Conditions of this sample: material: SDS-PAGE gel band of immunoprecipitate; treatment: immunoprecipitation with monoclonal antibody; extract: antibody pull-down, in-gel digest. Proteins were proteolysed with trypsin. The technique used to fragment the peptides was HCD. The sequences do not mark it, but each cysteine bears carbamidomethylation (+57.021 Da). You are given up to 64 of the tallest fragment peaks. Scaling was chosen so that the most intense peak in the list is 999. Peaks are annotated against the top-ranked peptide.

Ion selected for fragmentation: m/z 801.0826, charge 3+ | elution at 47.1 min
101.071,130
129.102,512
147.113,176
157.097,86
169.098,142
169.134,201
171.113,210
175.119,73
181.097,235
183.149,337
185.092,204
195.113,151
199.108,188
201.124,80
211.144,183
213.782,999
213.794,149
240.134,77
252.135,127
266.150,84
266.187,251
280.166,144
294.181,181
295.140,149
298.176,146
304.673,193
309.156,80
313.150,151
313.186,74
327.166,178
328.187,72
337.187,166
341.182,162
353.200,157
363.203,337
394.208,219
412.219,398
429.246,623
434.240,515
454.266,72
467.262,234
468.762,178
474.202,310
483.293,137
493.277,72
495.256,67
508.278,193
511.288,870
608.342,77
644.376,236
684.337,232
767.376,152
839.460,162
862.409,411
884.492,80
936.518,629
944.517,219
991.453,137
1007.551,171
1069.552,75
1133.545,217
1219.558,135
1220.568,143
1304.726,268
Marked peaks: y1 at 147.113 | y10 at 1133.545 | b5 at 511.288 | b8 at 884.492 | y1-H2O at 129.102 | y10-CH4SO at 1069.552 | b5-H2O at 493.277 | b8-NH3^2 at 434.240 | a5 at 483.293
Candidates:
1. GDPIKILM(ox)PSLSPTM(ox)EEGNIVK | tentative